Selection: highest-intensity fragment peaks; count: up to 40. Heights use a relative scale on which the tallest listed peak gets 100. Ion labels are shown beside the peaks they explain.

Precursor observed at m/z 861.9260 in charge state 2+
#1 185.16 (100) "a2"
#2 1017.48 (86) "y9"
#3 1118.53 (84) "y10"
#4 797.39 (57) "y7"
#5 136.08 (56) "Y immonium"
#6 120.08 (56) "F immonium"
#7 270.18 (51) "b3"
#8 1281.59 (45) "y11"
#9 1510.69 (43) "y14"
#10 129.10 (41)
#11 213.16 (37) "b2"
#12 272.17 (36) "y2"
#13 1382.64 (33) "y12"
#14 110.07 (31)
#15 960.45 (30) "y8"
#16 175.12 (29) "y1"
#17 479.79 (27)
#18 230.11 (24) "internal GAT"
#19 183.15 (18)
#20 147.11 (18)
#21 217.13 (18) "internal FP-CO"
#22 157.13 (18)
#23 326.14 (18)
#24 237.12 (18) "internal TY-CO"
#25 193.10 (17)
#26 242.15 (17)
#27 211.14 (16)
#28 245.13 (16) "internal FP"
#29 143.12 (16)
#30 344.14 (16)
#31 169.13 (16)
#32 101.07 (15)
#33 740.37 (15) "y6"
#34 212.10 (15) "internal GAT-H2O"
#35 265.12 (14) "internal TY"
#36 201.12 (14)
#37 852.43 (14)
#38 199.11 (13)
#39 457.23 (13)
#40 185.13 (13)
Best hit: LVGATYTGYGSSFFPR, probability 0.99
Modified residues: none
Chemical formula: C81H115N19O23
Theoretical neutral mass: 1721.8413 Da
Precursor error: -2.2 ppm
Bond coverage: 11 of 15
Protein's organism: Homo sapiens
Measured neutral mass: 1721.837 Da

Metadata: The sample was sourced from Homo sapiens. Fragmented using HCD.